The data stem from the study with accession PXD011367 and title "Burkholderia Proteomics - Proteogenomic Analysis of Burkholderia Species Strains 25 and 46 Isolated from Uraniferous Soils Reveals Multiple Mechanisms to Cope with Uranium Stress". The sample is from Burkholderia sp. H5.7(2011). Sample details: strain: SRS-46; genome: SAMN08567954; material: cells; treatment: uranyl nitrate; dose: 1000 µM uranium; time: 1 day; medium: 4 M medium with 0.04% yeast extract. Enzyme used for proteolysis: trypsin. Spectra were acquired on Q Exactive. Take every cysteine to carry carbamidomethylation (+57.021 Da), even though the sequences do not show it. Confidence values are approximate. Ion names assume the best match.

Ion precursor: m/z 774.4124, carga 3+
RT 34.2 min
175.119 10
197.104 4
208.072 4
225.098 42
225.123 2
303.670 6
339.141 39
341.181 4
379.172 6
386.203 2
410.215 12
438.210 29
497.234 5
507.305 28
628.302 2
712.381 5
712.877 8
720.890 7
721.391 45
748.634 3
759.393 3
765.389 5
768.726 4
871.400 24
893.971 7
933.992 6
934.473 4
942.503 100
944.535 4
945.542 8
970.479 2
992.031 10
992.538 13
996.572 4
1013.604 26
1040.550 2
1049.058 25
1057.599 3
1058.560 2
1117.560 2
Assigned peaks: none
Putative IDs: unknown
Measured neutral mass: 2320.215 Da